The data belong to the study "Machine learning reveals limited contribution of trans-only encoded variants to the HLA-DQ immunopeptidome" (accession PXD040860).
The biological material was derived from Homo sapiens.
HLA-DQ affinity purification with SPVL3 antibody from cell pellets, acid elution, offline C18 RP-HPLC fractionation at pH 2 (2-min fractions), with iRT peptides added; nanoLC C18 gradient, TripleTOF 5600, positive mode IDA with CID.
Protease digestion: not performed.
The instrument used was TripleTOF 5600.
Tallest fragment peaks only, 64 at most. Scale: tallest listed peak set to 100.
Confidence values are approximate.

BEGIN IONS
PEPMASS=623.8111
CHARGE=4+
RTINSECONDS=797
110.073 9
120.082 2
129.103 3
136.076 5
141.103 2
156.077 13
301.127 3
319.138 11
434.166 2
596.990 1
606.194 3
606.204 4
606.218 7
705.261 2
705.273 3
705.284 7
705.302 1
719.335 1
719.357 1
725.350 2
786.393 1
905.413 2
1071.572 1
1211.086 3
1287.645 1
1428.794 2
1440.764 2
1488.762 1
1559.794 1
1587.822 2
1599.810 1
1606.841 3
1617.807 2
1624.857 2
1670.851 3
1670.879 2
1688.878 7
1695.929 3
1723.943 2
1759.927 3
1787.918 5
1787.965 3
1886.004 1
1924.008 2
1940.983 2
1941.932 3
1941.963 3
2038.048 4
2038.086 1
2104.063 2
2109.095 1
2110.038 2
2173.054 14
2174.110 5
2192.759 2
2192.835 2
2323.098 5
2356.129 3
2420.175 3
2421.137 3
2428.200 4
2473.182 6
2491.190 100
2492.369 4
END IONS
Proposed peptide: APAERM(ox)SKFLRHFTVVGDDYH [probable]
Elemental formula: C111H166N32O32S; Theoretical neutral mass: 2491.2067 Da; Bonds covered: 9 of 20; Protein match: Voltage-gated hydrogen channel 1 (HVCN1, Q96D96); Taxon: Homo sapiens; Neutral mass: 2491.215 Da
Interpreted peaks: y1 at 156.077; y2 at 319.138; y3 at 434.166; y5 at 606.218; y6 at 705.284; y8 at 905.413; y20 at 2421.137; y20++ at 1211.086; b12 at 1440.764; b13 at 1587.822; b14 at 1688.878; b15 at 1787.918; b19 at 2174.110; y2-H2O at 301.127; b14-H2O at 1670.851; b15-CH4SO at 1723.943; a2 at 141.103; imm(H) at 110.073; imm(F) at 120.082; imm(Y) at 136.076